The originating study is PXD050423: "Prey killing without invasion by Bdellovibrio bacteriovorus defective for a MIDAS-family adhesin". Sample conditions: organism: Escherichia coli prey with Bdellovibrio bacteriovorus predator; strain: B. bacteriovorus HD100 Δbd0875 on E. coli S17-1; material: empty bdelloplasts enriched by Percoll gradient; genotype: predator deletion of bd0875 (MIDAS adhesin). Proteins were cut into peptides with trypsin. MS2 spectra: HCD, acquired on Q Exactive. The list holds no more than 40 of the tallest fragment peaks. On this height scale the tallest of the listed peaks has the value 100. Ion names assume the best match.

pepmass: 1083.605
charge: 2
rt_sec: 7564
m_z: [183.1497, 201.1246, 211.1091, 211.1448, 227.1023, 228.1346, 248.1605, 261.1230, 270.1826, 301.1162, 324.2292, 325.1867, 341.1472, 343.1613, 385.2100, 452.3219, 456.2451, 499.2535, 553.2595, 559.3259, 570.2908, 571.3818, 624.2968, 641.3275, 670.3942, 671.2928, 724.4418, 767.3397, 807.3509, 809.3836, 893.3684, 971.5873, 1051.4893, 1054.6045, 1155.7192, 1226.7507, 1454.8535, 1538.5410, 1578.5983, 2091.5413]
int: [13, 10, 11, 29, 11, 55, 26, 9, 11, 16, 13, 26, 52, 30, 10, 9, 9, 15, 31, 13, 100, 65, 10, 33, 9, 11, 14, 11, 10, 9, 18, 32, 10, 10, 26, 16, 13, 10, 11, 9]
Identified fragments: 248.1605 (y2), 571.3818 (y5), 971.5873 (y9), 1155.7192 (y11), 1226.7507 (y12), 1454.8535 (y14), 270.1826 (b2), 385.2100 (b3), 499.2535 (b4), 570.2908 (b5), 641.3275 (b6), 553.2595 (b5-NH3), 624.2968 (b6-NH3), 809.3836 (b8-H2O), 183.1497 (int. PL-CO), 201.1246 (int. IS), 211.1448 (int. PL), 301.1162 (int. DNA), 324.2292 (int. PLI), 343.1613 (int. LDN), 452.3219 (int. KPLI)
Match: [Carbamyl]-LLDNAAADLAAISGQKPLITK, probability 80%; or anything else, probability 20%
Neutral mass: 2165.195 Da